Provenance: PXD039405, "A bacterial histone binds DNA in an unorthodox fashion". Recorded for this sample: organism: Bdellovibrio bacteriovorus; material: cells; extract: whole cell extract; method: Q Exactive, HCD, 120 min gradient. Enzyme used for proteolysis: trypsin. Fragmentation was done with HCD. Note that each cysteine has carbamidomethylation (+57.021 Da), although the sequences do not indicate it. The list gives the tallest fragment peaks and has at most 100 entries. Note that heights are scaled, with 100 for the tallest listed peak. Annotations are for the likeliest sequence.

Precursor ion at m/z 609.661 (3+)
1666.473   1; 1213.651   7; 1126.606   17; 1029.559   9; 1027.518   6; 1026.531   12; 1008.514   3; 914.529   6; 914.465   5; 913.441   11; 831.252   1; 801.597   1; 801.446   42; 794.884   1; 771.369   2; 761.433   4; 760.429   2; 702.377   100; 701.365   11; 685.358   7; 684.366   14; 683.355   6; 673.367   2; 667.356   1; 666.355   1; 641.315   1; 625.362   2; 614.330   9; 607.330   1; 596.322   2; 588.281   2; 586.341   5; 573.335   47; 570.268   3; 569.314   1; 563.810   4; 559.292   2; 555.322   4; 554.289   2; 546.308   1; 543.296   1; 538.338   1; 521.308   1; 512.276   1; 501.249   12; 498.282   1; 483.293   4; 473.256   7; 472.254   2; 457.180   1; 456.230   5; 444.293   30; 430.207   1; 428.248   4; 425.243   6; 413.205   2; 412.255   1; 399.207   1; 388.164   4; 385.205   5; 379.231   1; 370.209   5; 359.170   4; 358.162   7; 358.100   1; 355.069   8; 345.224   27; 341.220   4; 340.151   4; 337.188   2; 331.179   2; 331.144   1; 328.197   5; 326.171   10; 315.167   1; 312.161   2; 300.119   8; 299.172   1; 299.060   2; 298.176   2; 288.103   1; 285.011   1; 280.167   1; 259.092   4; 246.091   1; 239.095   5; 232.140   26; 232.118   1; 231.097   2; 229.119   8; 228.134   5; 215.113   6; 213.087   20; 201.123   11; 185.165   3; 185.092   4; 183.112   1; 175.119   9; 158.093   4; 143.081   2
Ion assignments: 175.119 = y1 +R, 232.140 = y2 +G, 345.224 = y3 +L, 444.293 = y4 +V, 573.335 = y5 +E, 702.377 = y6 +E, 801.446 = y7 +V, 914.529 = y8 +I, 1029.559 = y9 +D, 1126.606 = y10 +P, 563.810 = y10^2+, 1213.651 = y11 +S, 607.330 = y11^2+, 143.081 = b2 +AA, 331.144 = b4 +MG, 388.164 = b5 +G, 501.249 = b6 +L, 614.330 = b7 +L, 701.365 = b8 +S, 913.441 = b10 +PD, 1026.531 = b11 +I, 158.093 = y1-17, 215.113 = y2-17, 328.197 = y3-17, 555.322 = y5-18, 684.366 = y6-18, 596.322 = b7-18, 683.355 = b8-18, 1008.514 = b11-18, 473.256 = a6, 586.341 = a7, 673.367 = a8, 183.112 = LS-18 internal, 185.092 = SP internal, 201.123 = LS internal, 213.087 = PD internal, 228.134 = GGL internal, 229.119 = DI internal, 231.097 = EE-28 internal, 246.091 = MGG internal, 259.092 = EE internal, 280.167 = LSP-18 internal, 298.176 = LSP internal, 300.119 = SPD internal, 326.171 = PDI internal, 340.151 = VEE-18 internal, 341.220 = GGLL internal, 358.162 = VEE internal, 413.205 = LSPD internal
Best candidate: AAMGGLLSPDIVEEVLGR
Estimated confidence: 99%
PTMs: none
Formula: C79H135N21O26S
Explained intensity: 81%
Protein's organism: Bdellovibrio bacteriovorus
Measured neutral mass: 1825.961 Da
Stretches of unproven order: M3-G4